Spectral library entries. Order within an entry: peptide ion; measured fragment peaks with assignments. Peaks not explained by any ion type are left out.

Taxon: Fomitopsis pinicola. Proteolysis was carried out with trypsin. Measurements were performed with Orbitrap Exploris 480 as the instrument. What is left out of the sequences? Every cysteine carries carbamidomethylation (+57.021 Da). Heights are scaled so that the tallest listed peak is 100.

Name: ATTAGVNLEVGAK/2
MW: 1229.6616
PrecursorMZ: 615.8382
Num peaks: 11
129.102 40 y1-18
145.097 74 a2
147.112 32 y1
155.081 27 b2-18
173.092 56 b2
228.136 22 internal-NL
256.129 49 b3-18
374.238 23 y4
730.408 50 y7
886.498 100 y9
957.534 60 y10
Est. probability: 0.99

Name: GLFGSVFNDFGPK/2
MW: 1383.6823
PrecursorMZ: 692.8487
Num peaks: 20
120.081 100 immonium F
143.118 29 a2
171.114 11 b2
205.097 7 internal-FG
244.165 8 y2
274.119 6 internal-FGS-18
292.130 8 internal-FGS
301.187 17 y3
318.181 4 b3
320.125 14 internal-DFG
448.255 18 y4
563.280 5 y5
660.295 4 y6-17
677.324 13 y6
824.390 48 y7
923.458 17 y8
1010.493 16 y9
1049.518 6 y10-18
1067.517 32 y10
1214.573 10 y11
Est. probability: 0.99